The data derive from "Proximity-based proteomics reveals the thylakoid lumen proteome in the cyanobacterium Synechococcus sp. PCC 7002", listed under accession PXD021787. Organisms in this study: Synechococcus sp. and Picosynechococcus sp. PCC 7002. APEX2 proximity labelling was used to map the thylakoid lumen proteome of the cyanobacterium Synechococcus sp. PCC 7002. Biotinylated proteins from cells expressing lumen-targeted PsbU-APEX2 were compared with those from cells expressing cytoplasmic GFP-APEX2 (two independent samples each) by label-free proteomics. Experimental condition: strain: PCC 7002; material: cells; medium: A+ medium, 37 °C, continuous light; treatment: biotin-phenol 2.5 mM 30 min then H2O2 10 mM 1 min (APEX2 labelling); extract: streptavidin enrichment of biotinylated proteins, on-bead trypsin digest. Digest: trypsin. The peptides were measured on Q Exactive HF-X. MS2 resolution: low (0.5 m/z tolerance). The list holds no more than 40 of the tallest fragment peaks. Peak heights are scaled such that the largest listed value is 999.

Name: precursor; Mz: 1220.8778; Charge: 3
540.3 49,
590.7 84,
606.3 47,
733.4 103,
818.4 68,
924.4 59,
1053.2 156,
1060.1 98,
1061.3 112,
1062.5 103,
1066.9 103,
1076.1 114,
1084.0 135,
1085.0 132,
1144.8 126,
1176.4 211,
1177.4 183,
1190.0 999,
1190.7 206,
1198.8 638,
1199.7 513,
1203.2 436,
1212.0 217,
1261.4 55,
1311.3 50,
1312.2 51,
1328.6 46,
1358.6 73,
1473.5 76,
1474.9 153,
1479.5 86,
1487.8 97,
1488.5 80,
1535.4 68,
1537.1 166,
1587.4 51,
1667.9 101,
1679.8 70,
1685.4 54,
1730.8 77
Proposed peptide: LITPDGEVSYDAPDDEYILDSAGDAGYDLPASC(cam)R [0.60] or anything else [0.40]
Fragment annotation: 1190.7 [b11 or b22²⁺], 1667.9 [y16], 1358.6 [b13], 818.4 [y7], 1312.2 [b25²⁺], 540.3 [b5]